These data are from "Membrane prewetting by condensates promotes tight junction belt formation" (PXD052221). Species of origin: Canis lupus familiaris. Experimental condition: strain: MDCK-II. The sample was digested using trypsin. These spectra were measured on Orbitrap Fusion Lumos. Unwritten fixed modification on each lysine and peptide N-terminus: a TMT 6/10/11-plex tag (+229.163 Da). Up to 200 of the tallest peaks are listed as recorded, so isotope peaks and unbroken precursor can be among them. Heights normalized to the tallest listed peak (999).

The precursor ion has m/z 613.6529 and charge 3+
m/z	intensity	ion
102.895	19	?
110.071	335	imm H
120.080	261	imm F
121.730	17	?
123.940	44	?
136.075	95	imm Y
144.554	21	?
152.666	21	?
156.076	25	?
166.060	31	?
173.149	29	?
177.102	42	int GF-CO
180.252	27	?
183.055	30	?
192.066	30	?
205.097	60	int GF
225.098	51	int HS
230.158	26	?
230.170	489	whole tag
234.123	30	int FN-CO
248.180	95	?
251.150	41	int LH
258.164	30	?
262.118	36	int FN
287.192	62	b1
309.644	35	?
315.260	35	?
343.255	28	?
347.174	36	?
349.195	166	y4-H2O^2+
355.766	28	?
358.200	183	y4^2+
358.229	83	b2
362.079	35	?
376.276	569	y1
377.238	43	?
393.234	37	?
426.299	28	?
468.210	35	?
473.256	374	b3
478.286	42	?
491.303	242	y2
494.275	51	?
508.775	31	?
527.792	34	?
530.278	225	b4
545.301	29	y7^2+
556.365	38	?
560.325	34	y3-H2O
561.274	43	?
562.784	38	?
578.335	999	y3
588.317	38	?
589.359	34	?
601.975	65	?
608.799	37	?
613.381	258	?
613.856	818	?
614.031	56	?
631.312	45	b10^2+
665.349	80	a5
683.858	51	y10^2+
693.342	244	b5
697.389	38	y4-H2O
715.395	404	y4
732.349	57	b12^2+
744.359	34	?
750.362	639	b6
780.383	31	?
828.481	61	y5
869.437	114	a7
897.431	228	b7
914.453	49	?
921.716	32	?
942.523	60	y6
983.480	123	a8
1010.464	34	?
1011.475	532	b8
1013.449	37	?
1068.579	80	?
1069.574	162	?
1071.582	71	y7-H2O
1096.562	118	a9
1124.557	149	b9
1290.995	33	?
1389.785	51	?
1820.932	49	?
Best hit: GAN[+0.9840]GYGFNLHSDK
Confidence: 99%
Chemical formula: C76[13C]8H125N19[15N]2O25 | Theoretical neutral mass: 1837.9365 Da | Precursor error: +0.2 ppm | Intensity explained: 71% | Backbone bonds with an ion: 12 of 12 | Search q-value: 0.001 | Stretches of unproven order: none